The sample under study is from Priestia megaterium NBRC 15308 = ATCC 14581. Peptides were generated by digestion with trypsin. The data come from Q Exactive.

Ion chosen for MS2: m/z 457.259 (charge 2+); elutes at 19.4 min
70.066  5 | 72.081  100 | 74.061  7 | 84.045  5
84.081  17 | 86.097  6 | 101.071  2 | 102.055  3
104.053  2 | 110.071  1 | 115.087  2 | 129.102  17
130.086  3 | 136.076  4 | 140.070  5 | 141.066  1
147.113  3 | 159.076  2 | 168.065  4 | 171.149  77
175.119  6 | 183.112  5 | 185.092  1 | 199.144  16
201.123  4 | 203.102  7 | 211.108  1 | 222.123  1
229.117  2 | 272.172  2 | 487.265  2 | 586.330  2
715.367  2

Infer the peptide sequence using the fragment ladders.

In neutral form, the 2+ precursor at m/z 457.259 has a mass of 912.503 Da.

y series read C-terminus first; origin at water plus a proton (19.018):
y1 175.119: +156.101 = R
y2 272.172: +97.053 = P
y4 487.265: +215.093 = a gap that fits N + T, or Q + S (order open)
y5 586.330: +99.065 = V
y6 715.367: +129.037 = E
Last y -> MH+ (whole peptide): 198.14 = possibly V + V

Result: {198.14}EV{215.093}PR, incomplete where a mass is shown.

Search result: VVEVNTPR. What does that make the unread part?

VV weighs 198.137, for the gap of 198.14.
NT weighs 215.091, for the gap of 215.093.
Calculated mass 912.503 Da; observed 912.503 Da.

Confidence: secure
Matched peaks: 70.07 is immonium P | 72.08 is immonium V | 74.06 is immonium T | 84.05 is immonium E-H2O | 102.06 is immonium E | 171.15 is a2 | 175.12 is y1 | 199.14 is b2 | 201.12 is VE-CO internal | 211.11 is VE-H2O internal | 229.12 is VE internal | 272.17 is y2 | 487.27 is y4 | 586.33 is y5 | 715.37 is y6